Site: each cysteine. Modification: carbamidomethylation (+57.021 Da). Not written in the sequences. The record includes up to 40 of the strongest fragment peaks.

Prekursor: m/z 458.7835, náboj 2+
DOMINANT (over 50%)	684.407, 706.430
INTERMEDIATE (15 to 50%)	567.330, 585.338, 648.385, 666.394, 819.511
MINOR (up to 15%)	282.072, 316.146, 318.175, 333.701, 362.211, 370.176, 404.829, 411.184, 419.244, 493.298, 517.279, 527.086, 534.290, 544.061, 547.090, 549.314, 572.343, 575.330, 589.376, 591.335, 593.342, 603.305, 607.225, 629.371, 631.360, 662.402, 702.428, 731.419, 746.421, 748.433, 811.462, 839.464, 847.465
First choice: PIITFVAR
Certainty: strong
Alternative assignments: none
PTMs: none
Mass error: -1.9 ppm
Intensity explained: 33%
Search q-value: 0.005
Peaks accounted for: 706.43 -> y6 | 819.51 -> y7 | 593.34 -> y5 | 572.34 -> b5 | 575.33 -> y5-H2O

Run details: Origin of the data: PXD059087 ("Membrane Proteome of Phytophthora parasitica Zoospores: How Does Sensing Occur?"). Species: Phytophthora nicotianae. Conditions of this sample: material: zoospore flagella membrane fraction; time: zoospore stage; medium: V8 liquid medium, then 2% water agar for 7 days, zoospores released in water; extract: membrane-enriched (Mem-PER), SDS-PAGE gel band in-gel tryptic digest. Proteolytic enzyme: trypsin. Instrument: timsTOF Pro.